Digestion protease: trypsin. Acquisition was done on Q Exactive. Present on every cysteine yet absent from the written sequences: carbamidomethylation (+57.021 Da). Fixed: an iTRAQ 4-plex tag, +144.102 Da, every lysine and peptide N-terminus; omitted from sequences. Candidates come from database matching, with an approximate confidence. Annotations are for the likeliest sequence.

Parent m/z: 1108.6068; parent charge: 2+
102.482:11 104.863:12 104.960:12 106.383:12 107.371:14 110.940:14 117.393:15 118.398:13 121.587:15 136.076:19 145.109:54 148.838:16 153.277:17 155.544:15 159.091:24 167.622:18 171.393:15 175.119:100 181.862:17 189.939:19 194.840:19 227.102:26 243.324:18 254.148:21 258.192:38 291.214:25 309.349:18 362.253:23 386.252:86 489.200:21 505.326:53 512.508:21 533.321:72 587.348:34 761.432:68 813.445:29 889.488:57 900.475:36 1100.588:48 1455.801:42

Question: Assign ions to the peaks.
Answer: 175.119 -> y1 +R | 587.348 -> y5 | 813.445 -> y7 +PE | 900.475 -> y8 +S | 1100.588 -> y10 +SL | 1455.801 -> y13 +QVQ | 258.192 -> b1 +I | 386.252 -> b2 +Q | 533.321 -> b3 +F | 761.432 -> b5 +LD | 889.488 -> b6 +Q | 505.326 -> a3 | 227.102 -> int. PE | 145.109 -> intact tag

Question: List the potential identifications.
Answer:
  IQFLDQVQSLSPEALLDR [confident, 99%]

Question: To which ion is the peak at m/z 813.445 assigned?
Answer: m/z: 813.445 | Ion: y7 | Description: the last 7 residues (PEALLDR), charge 1+

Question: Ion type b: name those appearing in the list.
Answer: b1, b2, b3, b5 and b6.